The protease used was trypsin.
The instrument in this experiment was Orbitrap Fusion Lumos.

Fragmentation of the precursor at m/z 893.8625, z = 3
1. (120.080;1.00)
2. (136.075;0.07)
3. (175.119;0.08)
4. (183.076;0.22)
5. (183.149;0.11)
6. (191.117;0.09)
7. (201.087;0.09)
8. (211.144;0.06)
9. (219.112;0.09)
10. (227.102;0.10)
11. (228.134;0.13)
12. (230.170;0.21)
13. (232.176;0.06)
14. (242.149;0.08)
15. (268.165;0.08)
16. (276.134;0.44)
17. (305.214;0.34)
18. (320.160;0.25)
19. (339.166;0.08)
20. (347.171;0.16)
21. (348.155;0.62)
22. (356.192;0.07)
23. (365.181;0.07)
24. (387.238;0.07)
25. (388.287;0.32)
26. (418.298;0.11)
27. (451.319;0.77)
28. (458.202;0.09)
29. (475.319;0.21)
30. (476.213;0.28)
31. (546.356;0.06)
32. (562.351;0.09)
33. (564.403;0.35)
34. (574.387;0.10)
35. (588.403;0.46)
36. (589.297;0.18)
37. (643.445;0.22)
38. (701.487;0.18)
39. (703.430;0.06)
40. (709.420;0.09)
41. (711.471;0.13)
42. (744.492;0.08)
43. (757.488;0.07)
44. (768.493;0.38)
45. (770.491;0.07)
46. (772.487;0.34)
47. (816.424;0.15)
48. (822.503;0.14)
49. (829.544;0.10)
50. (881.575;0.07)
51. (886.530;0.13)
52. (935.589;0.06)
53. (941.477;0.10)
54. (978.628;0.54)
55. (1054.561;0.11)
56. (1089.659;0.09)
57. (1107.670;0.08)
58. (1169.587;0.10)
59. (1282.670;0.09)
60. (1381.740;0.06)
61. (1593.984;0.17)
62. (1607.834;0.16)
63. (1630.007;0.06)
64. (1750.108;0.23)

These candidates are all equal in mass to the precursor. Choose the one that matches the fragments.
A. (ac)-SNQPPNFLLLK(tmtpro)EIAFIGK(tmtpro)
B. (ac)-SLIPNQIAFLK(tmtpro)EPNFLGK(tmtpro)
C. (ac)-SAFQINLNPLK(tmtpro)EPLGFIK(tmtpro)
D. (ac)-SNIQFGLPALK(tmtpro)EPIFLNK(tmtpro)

C

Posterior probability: 99%
Marked peaks: imm(F) = 120.080; b2-H2O = 183.076; PL-CO internal = 183.149; AF-CO internal = 191.117; b2 = 201.087; PL internal = 211.144; AF internal = 219.112; EP internal = 227.102; IN internal = 228.134; QI internal = 242.149; PLG internal = 268.165; FQ internal = 276.134; cleaved tag = 305.214; a3 = 320.160; AFQ internal = 347.171; b3 = 348.155; QIN internal = 356.192; y1 = 451.319; b4-H2O = 458.202; b4 = 476.213; K(tmtpro)E internal = 562.351; y2 = 564.403; b5 = 589.297; PLK(tmtpro) internal = 643.445; y3 = 711.471; NPLK(tmtpro) internal = 757.488; y4 = 768.493; y8(2+) = 770.491; PLK(tmtpro)E internal = 772.487; b7 = 816.424; y5 = 881.575; y6 = 978.628; y7-H2O = 1089.659; y7 = 1107.670; y10 = 1750.108